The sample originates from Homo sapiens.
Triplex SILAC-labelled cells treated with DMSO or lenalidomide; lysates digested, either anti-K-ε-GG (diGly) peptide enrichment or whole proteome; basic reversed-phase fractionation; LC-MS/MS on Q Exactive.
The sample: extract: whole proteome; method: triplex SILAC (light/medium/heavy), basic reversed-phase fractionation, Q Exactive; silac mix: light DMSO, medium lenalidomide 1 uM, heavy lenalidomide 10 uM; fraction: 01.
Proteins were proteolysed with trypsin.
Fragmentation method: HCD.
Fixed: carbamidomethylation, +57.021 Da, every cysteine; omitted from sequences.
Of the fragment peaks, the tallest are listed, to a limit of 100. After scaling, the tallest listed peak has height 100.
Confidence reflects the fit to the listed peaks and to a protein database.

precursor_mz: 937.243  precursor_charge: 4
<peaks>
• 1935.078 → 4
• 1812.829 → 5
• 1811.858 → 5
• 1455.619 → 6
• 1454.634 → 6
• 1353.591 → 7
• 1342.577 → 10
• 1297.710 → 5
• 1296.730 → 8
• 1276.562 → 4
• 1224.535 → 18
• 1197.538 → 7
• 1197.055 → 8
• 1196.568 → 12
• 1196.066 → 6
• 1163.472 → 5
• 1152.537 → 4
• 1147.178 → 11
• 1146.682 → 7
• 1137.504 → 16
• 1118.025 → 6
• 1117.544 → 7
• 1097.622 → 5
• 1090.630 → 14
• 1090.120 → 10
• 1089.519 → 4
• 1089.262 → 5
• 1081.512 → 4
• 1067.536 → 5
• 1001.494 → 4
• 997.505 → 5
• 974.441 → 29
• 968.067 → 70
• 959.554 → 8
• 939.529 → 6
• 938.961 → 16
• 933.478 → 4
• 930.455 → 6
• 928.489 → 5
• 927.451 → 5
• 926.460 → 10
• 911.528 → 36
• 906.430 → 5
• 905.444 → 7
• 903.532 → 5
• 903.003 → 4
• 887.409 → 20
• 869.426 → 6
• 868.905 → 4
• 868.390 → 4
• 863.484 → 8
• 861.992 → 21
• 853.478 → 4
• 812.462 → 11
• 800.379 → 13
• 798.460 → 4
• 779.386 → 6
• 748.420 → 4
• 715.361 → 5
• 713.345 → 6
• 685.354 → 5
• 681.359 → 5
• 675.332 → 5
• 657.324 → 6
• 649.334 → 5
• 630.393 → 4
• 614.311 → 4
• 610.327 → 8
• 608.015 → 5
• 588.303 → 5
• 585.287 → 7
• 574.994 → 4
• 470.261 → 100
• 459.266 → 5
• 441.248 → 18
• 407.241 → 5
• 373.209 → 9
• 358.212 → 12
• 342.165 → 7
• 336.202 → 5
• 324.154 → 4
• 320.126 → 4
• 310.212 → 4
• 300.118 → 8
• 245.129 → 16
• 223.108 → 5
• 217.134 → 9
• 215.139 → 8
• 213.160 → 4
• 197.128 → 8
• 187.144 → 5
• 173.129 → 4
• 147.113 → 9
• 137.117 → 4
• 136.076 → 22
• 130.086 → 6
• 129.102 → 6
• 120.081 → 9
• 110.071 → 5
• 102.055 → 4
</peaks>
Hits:
1. KPLLESGTLGTKGNVQVVIPFLTESYSSSQDPPEK (confidence 99%)
Modified residues: none
Formula: C167H269N41O56
Bonds covered: 19 of 34
Protein: Ubiquitin-like modifier-activating enzyme 1 (UBA1, P22314)
Location: 593-627
Order not shown by the fragments: K1-T11, K12-V15, P20-F21, P33-E34
Identified fragments:
imm(E)	102.055
imm(F)	120.081
y1-H2O	129.102
y1-NH3	130.086
imm(Y)	136.076
y1	147.113
internal TL-CO	187.144
internal TL-H2O	197.128
internal VI	213.160
internal TL	215.139
internal PF-CO	217.134
internal PF	245.129
internal VIP	310.212
internal PPE	324.154
internal IPF	358.212
y3	373.209
internal NVQV	441.248
y4	470.261
b17(3+)	574.994
y5	585.287
internal PFLTE	588.303
b18(3+)	608.015
internal PFLTES	675.332
y6	713.345
b15(2+)	748.420
b23(3+)	798.460
y7	800.379
b16(2+)	812.462
b17-NH3(2+)	853.478
b17(2+)	861.992
y8	887.409
b18-NH3(2+)	903.003
y16(2+)	906.430
b18(2+)	911.528
b19-NH3(2+)	959.554
b19(2+)	968.067
y9	974.441
b21(2+)	1090.120
b21(2+)+i	1090.630
b11	1097.622
y20-NH3(2+)	1117.544
y10	1137.504
b22(2+)	1146.682
b22(2+)+i	1147.178
y11	1224.535
b25-NH3(2+)	1296.730
y12	1353.591
y13	1454.634
y16	1811.858